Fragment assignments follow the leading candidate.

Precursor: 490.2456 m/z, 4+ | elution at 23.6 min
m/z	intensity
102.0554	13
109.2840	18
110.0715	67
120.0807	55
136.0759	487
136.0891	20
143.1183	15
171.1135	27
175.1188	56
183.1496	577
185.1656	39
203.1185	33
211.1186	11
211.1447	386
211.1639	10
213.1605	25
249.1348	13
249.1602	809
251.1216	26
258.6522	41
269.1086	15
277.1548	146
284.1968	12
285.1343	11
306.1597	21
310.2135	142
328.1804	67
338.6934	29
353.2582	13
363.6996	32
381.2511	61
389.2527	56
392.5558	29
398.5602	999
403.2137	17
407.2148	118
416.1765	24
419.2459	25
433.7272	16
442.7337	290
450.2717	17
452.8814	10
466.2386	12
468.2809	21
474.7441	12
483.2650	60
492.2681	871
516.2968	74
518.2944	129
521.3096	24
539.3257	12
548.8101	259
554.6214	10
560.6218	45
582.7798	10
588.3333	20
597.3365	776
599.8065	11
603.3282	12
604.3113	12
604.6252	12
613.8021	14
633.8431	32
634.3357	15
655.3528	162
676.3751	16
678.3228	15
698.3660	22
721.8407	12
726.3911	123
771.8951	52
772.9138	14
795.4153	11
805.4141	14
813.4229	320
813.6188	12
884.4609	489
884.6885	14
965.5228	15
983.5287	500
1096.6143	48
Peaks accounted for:
102.06	imm E
110.07	imm H
120.08	imm F
175.12	y1
251.12	a2
258.65	y4^2
306.16	y2
416.18	b3
419.25	y3
516.30	y4
560.62	y14^3
603.33	y5
604.31	y15^3
613.80	b10^2
633.84	y11^2
678.32	b11^2
698.37	y12^2
721.84	b12^2
771.90	y13^2
Proposed sequence: FMHFEGAIRHESPLMR
How sure: 90%
Modifications: none
Theoretical neutral mass: 1956.9451 Da
Precursor error: +4.2 ppm
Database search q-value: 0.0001
Protein's organism: Methanococcus maripaludis
Measured neutral mass: 1956.953 Da
Likely co-fragmented peptide: YIPIVASAHETIR, 3+, precursor 490.61. Ions: b2 277.15, y3 389.25, y4 518.29, y5 655.35, y6 726.39, y7 813.42, y8 884.46, y9 983.53, y10 1096.61

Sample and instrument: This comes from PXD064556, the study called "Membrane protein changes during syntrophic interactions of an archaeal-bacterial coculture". The study covers Nitratidesulfovibrio vulgaris str. Hildenborough and Methanococcus maripaludis S2. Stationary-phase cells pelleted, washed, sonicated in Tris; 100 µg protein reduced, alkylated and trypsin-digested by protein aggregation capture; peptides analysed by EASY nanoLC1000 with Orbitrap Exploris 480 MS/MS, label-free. Sample conditions: treatment: monoculture; material: whole cells; medium: CCMA medium, anaerobic, 37 °C; time: stationary phase. The proteins were cleaved with trypsin. Mass spectrometer Orbitrap Exploris 480, fragmentation HCD.